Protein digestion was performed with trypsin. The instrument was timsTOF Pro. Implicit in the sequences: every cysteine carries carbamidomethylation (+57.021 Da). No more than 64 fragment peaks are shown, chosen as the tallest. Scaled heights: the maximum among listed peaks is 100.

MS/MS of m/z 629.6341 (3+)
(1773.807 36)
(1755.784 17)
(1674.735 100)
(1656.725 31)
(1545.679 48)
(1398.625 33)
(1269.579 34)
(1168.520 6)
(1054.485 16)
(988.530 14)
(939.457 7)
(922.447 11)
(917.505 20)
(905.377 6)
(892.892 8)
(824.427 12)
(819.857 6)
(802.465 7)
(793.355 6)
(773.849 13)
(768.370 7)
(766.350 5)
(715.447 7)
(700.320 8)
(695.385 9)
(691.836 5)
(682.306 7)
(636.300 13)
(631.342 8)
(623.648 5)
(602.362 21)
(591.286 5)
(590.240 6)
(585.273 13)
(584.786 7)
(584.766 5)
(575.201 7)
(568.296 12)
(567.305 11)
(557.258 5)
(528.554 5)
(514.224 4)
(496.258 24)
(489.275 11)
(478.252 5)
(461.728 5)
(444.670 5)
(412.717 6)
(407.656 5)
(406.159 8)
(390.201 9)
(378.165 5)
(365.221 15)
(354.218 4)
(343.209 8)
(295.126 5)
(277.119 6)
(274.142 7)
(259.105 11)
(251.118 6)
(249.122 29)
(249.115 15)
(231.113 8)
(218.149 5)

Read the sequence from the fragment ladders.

Precursor: m/z 629.6341; charge: 3+; neutral mass: 1885.880 Da.

The y series goes from the C-terminus, and its starting value is water plus a proton (19.018):
y2 218.149: +199.131 = possibly A + K
y3 365.221: +147.072 = F
y4 496.258: +131.037 = M
y5 567.305: +71.047 = A
y6 695.385: +128.080 = K
y7 824.427: +129.042 = E
y8 939.457: +115.030 = D
y9 1054.485: +115.028 = D
y10 1168.520: +114.035 = N
y11 1269.579: +101.059 = T
y12 1398.625: +129.046 = E
y13 1545.679: +147.054 = F
y14 1674.735: +129.056 = E
y15 1773.807: +99.072 = V
Spacing between the final y ion and MH+: 113.08 = L/I

Sequence with mass gaps: LVEFETNDDEKAMF[gap 199.131]. L stands for leucine or isoleucine, which have the same mass.

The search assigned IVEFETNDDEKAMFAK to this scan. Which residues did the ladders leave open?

Gap 199.131 -> AK (199.132)
Peptide mass: 1885.877 Da (calculated).

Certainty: 0.99
What each peak is: 218.149: y2; 365.221: y3; 496.258: y4; 567.305: y5; 695.385: y6; 824.427: y7; 412.717: y7 2+; 939.457: y8; 1054.485: y9; 1168.520: y10; 584.766: y10 2+; 1269.579: y11; 1398.625: y12; 1545.679: y13; 1674.735: y14; 1773.807: y15; 489.275: b4; 922.447: y8-NH3; 461.728: y8-NH3 2+; 1656.725: y14-H2O; 1755.784: y15-H2O; 249.122: int(EF-CO); 259.105: int(EF-H2O); 277.119: int(EF); 378.165: int(FET); 406.159: int(EFE)